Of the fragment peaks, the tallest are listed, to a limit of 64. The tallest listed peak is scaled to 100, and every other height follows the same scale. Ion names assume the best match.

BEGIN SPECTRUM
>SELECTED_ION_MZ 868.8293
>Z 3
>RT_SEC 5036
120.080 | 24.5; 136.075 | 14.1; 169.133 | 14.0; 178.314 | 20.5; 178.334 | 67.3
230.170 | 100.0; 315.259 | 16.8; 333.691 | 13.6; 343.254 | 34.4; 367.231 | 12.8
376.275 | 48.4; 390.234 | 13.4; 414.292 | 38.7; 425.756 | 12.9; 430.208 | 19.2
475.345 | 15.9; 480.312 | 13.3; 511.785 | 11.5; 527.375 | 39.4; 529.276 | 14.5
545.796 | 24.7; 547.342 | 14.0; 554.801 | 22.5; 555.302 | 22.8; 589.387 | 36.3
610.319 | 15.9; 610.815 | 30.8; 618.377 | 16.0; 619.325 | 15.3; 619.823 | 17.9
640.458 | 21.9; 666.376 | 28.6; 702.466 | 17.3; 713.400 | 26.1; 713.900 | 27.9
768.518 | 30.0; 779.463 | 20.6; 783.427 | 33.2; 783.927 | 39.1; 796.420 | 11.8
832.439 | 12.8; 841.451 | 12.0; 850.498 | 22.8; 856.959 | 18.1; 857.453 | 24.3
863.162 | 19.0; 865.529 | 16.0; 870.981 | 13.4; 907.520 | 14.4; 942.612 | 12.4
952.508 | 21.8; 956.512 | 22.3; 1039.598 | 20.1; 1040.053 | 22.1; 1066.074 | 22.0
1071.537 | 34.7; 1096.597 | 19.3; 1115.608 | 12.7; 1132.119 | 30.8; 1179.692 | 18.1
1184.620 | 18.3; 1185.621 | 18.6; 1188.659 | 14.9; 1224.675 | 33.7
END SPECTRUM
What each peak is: 376.275 (y1), 475.345 (y2), 589.387 (y3), 702.466 (y4), 865.529 (y5), 1179.692 (y8), 783.427 (y11^2+), 343.254 (b1), 414.292 (b2), 527.375 (b3), 640.458 (b4), 768.518 (b5), 713.400 (b11^2+), 315.259 (a1), 863.162 (prec-NH3^3+), 136.075 (immonium Y), 230.170 (whole tag), 713.900 (b11^2+ isotope), 783.927 (y11^2+ isotope)
First choice: (tmt)-LAILQVGN(deam)RDDSNLYINVK(tmt)
Assignment confidence: very likely
Close rivals: none found
Calculated monoisotopic mass: 2603.4688 Da
Matched intensity: 40%
Backbone bonds with an ion: 12 of 18
From protein: C-1-tetrahydrofolate synthase, cytoplasmic (MTHFD1, P11586)
Position in protein: 38-56
Precursor neutral mass: 2603.466 Da
Residues whose order the peaks leave open: V6-N8, R9-D11, S12-L14

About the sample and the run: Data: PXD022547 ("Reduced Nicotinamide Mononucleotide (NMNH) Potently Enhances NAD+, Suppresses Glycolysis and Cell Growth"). The sample was sourced from Homo sapiens. The study tests whether reduced nicotinamide mononucleotide (NMNH) raises NAD+ and NADH more strongly than NMN and how it affects glycolysis, the TCA cycle and cell growth. Proteomics of human cultured cells treated with NMNH or control used TMT sixplex labelling, so each run holds a mix of conditions, apparently split into HPLC fractions. Proteolytic enzyme: trypsin. Setup: Orbitrap Fusion Lumos, HCD.